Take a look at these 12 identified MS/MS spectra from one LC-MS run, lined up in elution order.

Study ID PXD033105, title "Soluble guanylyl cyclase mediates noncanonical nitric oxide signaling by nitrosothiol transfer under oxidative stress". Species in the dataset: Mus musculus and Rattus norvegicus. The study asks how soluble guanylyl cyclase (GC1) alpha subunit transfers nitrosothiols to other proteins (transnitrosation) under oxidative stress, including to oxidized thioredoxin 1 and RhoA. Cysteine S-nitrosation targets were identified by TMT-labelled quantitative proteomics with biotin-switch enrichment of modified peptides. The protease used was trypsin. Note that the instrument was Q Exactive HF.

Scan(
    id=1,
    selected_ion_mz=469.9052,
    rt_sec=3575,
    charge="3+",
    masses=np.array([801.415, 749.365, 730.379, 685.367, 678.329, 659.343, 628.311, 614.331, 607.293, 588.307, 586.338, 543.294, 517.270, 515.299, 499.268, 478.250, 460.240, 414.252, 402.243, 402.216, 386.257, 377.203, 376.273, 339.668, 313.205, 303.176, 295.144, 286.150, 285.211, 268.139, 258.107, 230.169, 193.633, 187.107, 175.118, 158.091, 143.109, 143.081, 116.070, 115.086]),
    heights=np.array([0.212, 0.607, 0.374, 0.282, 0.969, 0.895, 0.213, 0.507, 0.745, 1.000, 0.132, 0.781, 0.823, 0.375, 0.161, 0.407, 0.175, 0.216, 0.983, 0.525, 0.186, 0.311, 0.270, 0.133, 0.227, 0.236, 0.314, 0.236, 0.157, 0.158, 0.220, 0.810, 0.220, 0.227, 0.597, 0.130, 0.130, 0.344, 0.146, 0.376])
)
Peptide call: [+229.1629]-M[+15.9949]TEAAAADVQR
How sure: firm
Fragment ions:
y1: 175.118
y2: 303.176
y3: 402.243
y4: 517.270
y5: 588.307
y6: 659.343
y7: 730.379
y8: 801.415
b1: 377.203
b2: 478.250
b3: 607.293
b4: 678.329
b5: 749.365
y1-NH3: 158.091
y2-NH3: 286.150
b2-CH4SO: 414.252
b2-H2O: 460.240
b3-CH4SO: 543.294
b4-CH4SO: 614.331
b5-CH4SO: 685.367
int. AA-CO: 115.086
int. AA: 143.081
int. AAD: 258.107
tag ion: 230.169

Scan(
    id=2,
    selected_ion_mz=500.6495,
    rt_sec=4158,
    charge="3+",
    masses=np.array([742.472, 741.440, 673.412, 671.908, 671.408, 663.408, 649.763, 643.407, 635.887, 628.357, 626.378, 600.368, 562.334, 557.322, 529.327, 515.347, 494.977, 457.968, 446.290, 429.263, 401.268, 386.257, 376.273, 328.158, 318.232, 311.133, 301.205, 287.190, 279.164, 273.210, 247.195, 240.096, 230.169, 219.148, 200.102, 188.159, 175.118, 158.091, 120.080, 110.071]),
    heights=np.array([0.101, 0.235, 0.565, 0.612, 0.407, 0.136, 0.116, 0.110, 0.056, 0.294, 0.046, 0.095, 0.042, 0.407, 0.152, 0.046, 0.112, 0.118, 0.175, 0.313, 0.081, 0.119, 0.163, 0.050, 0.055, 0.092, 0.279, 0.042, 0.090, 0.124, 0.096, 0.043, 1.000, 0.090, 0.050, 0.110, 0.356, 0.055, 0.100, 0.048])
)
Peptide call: [+229.1629]-AQQALVQK[+229.1629]R
How sure: firm
Fragment ions:
y1: 175.118
y8++: 600.368
b1: 301.205
b2: 429.263
b3: 557.322
b4: 628.357
b5: 741.440
b8++: 663.408
y1-NH3: 158.091
y2-NH3: 515.347
y3-NH3: 643.407
y4-NH3: 742.472
a1: 273.210
a2: 401.268
a3: 529.327
precursor-NH3+++: 494.977
int. QA: 200.102
int. QQA: 328.158
tag ion: 230.169

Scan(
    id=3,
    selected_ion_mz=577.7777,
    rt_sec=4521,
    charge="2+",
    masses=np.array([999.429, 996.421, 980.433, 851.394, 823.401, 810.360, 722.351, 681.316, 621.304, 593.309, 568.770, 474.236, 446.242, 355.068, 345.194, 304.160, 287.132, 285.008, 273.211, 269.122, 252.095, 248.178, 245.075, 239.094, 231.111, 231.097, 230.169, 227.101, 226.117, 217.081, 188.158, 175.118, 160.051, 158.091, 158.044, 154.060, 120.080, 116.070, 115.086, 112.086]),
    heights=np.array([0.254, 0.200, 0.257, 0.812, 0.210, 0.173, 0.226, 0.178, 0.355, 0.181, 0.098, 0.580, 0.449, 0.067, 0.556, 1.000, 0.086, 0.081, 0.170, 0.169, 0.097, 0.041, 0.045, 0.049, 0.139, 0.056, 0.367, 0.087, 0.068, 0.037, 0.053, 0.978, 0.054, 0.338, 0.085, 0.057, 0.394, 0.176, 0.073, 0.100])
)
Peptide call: [+229.1629]-DEFTEER
How sure: firm
Fragment ions:
y1: 175.118
y2: 304.160
y5: 681.316
y6: 810.360
b1: 345.194
b2: 474.236
b3: 621.304
b4: 722.351
b5: 851.394
b6: 980.433
y1-NH3: 158.091
y2-NH3: 287.132
a2: 446.242
a3: 593.309
a5: 823.401
precursor-H2O++: 568.770
int. TE: 231.097
R-NH3 immonium: 112.086
F immonium: 120.080
tag ion: 230.169

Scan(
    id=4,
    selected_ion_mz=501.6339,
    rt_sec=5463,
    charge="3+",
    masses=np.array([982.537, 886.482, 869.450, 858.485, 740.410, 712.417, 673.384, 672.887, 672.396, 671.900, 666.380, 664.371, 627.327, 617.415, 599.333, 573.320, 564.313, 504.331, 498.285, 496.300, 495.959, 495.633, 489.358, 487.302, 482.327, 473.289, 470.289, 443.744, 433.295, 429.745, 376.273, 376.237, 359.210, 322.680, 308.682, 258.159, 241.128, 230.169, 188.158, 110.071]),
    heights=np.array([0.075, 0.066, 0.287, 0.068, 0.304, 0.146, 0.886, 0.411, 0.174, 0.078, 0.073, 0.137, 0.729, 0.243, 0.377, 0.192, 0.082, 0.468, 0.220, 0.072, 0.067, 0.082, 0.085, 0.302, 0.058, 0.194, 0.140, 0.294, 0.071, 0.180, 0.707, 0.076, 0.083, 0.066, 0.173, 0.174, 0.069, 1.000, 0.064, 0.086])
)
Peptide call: [+229.1629]-ERELELQK[+229.1629]
How sure: firm
Fragment ions:
y1: 376.273
y2: 504.331
y3: 617.415
b1: 359.210
b2++: 258.159
b3++: 322.680
b5: 886.482
b5++: 443.744
b7++: 564.313
y2-NH3: 487.302
b2-NH3: 498.285
b3-NH3: 627.327
b4-NH3: 740.410
b5-NH3: 869.450
b6-NH3: 982.537
a5: 858.485
precursor-H2O+++: 495.633
precursor-NH3+++: 495.959
tag ion: 230.169

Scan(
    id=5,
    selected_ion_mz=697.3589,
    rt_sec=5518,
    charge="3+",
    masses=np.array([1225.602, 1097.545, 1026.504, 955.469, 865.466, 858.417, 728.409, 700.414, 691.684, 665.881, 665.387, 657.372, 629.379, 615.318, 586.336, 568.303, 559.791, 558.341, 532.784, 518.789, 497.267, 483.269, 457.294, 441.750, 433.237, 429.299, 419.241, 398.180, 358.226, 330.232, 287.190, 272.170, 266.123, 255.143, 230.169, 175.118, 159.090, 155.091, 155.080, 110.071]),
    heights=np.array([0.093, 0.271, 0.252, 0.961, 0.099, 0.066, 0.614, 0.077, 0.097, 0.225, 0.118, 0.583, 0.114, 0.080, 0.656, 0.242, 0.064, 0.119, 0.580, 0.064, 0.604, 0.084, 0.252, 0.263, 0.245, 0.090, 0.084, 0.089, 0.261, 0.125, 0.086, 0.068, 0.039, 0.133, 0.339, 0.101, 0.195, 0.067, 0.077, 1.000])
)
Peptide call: [+229.1629]-GAVEAAHQAAPGWGAQSPR
How sure: firm
Fragment ions:
y1: 175.118
y2: 272.170
y6: 615.318
y8: 858.417
y9: 955.469
y10: 1026.504
y11: 1097.545
y12: 1225.602
b1: 287.190
b2: 358.226
b3: 457.294
b4: 586.336
b5: 657.372
b6: 728.409
b7: 865.466
b7++: 433.237
b8++: 497.267
b9++: 532.784
b10++: 568.303
y2-NH3: 255.143
b10-NH3++: 559.791
a2: 330.232
a3: 429.299
a4: 558.341
a5: 629.379
a6: 700.414
precursor-NH3+++: 691.684
int. PG: 155.080
int. HQ: 266.123
int. PGWG: 398.180
H immonium: 110.071
W immonium: 159.090
tag ion: 230.169

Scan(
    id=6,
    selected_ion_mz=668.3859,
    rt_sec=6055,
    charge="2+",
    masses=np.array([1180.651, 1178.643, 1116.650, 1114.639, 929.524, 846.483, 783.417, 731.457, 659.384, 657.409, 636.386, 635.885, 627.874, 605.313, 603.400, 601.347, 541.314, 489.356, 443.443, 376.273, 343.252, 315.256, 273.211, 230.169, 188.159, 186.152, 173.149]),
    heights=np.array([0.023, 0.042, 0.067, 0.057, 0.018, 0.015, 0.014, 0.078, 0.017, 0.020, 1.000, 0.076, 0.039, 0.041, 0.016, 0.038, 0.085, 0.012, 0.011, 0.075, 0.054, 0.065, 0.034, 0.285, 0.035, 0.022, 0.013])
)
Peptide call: [+229.1629]-LM[+15.9949]DQNLK[+229.1629]
How sure: firm
Fragment ions:
y1: 376.273
y2: 489.356
y3: 603.400
y4: 731.457
y5: 846.483
b1: 343.252
b3: 605.313
y6-CH4SO: 929.524
b3-CH4SO: 541.314
b5-CH4SO: 783.417
a1: 315.256
precursor-CH4SO++: 636.386
precursor-H2O++: 659.384
tag ion: 230.169

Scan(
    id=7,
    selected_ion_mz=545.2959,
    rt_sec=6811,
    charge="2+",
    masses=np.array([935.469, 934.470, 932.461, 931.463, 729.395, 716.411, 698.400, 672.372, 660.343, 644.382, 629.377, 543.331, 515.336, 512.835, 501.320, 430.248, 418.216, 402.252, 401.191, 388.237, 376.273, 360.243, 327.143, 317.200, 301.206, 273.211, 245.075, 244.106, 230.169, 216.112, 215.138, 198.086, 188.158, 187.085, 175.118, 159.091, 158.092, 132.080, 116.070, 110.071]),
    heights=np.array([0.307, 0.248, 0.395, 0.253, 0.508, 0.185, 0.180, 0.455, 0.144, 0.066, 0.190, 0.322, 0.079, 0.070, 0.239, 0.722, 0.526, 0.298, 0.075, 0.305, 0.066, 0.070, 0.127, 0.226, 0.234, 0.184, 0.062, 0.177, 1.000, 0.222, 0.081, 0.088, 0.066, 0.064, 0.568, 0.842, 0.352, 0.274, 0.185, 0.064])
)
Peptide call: [+229.1629]-AELEGWR
How sure: firm
Fragment ions:
y1: 175.118
y3: 418.216
y5: 660.343
b1: 301.206
b2: 430.248
b3: 543.331
b4: 672.372
b5: 729.395
y1-NH3: 158.092
y3-NH3: 401.191
a1: 273.211
a2: 402.252
a3: 515.336
a4: 644.382
int. GW-CO: 216.112
int. GW: 244.106
W immonium: 159.091
tag ion: 230.169

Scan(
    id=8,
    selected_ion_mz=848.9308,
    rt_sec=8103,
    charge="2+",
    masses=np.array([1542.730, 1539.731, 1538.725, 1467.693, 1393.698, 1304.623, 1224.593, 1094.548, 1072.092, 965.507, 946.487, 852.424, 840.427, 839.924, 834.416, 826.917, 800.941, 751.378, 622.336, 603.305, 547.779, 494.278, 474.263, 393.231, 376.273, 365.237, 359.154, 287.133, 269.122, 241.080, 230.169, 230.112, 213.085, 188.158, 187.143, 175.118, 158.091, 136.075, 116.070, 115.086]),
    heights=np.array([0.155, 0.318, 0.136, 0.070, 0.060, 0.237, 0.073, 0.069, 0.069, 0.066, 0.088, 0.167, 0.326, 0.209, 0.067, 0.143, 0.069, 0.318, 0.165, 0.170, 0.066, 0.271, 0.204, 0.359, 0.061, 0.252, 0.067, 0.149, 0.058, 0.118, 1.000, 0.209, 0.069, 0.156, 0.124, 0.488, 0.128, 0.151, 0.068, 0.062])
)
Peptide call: [+229.1629]-YTQETIEEAVER
How sure: firm
Fragment ions:
y1: 175.118
y4: 474.263
y5: 603.305
y11: 1304.623
b1: 393.231
b2: 494.278
b3: 622.336
b4: 751.378
b5: 852.424
b6: 965.507
b7: 1094.548
b10: 1393.698
y1-NH3: 158.091
y2-NH3: 287.133
b5-H2O: 834.416
a1: 365.237
precursor-H2O++: 839.924
int. TQ: 230.112
int. TQE: 359.154
Y immonium: 136.075
tag ion: 230.169
precursor-H2O++ 13C: 840.427

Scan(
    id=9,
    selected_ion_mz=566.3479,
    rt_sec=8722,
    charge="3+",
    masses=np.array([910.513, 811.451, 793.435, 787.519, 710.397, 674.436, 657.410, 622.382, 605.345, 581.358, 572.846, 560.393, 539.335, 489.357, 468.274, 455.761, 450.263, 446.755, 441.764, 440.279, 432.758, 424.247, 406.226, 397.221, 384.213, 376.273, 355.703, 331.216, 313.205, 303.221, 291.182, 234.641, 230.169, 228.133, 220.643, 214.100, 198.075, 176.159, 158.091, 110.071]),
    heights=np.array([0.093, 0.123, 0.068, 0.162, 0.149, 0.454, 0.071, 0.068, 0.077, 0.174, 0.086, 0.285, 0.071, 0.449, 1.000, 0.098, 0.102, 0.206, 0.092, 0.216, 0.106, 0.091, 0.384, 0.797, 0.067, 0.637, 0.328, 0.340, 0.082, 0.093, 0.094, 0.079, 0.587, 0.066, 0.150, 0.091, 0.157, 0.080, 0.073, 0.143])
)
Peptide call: [+229.1629]-THIETVINALK[+229.1629]
How sure: firm
Fragment ions:
y1: 376.273
y2: 489.357
y3: 560.393
y4: 674.436
y5: 787.519
b1: 331.216
b2: 468.274
b2++: 234.641
b3: 581.358
b3++: 291.182
b4: 710.397
b4++: 355.703
b5: 811.451
b5++: 406.226
b6: 910.513
b6++: 455.761
y4-NH3: 657.410
b2-H2O: 450.263
b5-H2O: 793.435
b5-H2O++: 397.221
b6-H2O++: 446.755
a1: 303.221
a2: 440.279
int. IN: 228.133
H immonium: 110.071
tag ion: 230.169

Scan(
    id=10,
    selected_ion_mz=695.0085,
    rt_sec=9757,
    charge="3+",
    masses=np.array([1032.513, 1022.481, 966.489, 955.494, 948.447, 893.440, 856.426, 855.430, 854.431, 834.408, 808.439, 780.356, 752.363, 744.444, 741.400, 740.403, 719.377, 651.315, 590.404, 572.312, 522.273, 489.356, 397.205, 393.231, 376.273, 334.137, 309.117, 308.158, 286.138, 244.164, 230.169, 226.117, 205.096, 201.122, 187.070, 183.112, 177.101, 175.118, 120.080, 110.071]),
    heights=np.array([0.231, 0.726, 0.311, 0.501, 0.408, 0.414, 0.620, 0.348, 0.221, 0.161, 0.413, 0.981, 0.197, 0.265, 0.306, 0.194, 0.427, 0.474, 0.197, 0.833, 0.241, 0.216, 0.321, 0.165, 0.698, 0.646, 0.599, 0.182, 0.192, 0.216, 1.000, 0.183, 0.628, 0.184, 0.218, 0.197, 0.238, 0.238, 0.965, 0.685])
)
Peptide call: [+229.1629]-YEEELEINDFPQTAR
How sure: firm
Fragment ions:
y1: 175.118
y5: 572.312
y6: 719.377
y7: 834.408
y8: 948.447
b1: 393.231
b2: 522.273
b3: 651.315
b4: 780.356
b5: 893.440
b6: 1022.481
a4: 752.363
F immonium: 120.080
tag ion: 230.169

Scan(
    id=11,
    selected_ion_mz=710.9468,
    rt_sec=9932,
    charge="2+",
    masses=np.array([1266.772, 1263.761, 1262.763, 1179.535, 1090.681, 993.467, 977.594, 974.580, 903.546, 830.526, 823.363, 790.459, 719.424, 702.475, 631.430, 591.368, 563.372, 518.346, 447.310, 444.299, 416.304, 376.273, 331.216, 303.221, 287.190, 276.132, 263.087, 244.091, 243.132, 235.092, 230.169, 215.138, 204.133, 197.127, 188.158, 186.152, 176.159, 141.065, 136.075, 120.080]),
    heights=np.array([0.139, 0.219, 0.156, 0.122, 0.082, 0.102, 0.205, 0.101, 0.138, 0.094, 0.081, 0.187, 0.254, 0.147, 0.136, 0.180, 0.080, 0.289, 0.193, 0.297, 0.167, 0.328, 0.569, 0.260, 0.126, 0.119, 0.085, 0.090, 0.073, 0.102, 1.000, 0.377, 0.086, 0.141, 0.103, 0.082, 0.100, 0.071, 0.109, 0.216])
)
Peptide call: [+229.1629]-TIFQAIAAK[+229.1629]
How sure: firm
Fragment ions:
y1: 376.273
y2: 447.310
y3: 518.346
y4: 631.430
y6: 830.526
y7: 977.594
y8: 1090.681
b1: 331.216
b2: 444.299
b3: 591.368
b4: 719.424
b5: 790.459
b6: 903.546
b7: 974.580
a1: 303.221
a2: 416.304
a3: 563.372
int. FQ: 276.132
F immonium: 120.080
tag ion: 230.169

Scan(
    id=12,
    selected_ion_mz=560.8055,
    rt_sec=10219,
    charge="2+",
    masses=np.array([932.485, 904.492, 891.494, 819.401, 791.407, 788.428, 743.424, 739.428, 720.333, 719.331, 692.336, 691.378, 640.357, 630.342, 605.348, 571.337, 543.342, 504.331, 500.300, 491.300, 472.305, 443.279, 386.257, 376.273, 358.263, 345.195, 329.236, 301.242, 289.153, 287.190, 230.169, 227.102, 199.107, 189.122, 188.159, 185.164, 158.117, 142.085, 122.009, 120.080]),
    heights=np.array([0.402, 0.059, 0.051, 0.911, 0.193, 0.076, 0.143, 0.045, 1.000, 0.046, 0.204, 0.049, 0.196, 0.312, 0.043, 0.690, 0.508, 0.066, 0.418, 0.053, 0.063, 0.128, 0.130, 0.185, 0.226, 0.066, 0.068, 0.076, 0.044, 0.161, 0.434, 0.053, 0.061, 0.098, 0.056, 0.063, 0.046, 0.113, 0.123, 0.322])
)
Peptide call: [+229.1629]-GVGGAC[+45.9877]VLVA
How sure: firm
Fragment ions:
y2: 189.122
b1: 287.190
b2: 386.257
b3: 443.279
b4: 500.300
b5: 571.337
b6: 720.333
b7: 819.401
b8: 932.485
a2: 358.263
a4: 472.305
a5: 543.342
a6: 692.336
a7: 791.407
a8: 904.492
tag ion: 230.169
Probable co-eluting peptide: [+229.1629]-VWDLFPEADK[+229.1629] [z=3] - y1 376.273, y2 491.300, b3 630.342, y4 691.378, b4 743.424, y5 788.428